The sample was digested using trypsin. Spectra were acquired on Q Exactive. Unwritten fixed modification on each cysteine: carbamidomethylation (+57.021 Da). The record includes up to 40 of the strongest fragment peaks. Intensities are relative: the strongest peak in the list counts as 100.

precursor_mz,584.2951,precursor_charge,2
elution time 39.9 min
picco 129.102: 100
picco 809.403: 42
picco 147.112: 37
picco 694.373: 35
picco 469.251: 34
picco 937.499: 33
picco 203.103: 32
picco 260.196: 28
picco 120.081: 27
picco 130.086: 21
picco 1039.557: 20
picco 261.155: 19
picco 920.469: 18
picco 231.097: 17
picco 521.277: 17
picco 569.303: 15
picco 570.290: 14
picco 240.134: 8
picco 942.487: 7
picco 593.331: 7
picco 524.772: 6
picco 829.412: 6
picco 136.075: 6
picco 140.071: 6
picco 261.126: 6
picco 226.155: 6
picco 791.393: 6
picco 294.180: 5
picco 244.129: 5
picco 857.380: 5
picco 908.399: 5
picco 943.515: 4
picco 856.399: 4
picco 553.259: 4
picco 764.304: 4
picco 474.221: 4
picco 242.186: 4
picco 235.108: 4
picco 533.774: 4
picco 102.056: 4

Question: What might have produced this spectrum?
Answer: TEKDTFGELK
How sure: 0.90

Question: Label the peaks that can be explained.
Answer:
* 147.11 = y1
* 260.20 = y2
* 593.33 = y5
* 694.37 = y6
* 809.40 = y7
* 937.50 = y8
* 469.25 = y8++
* 533.77 = y9++
* 231.10 = b2
* 474.22 = b4
* 908.40 = b8
* 129.10 = y1-H2O
* 130.09 = y1-NH3
* 242.19 = y2-H2O
* 791.39 = y7-H2O
* 920.47 = y8-NH3
* 524.77 = y9-H2O++
* 203.10 = a2
* 244.13 = int(KD)
* 102.06 = imm E
* 120.08 = imm F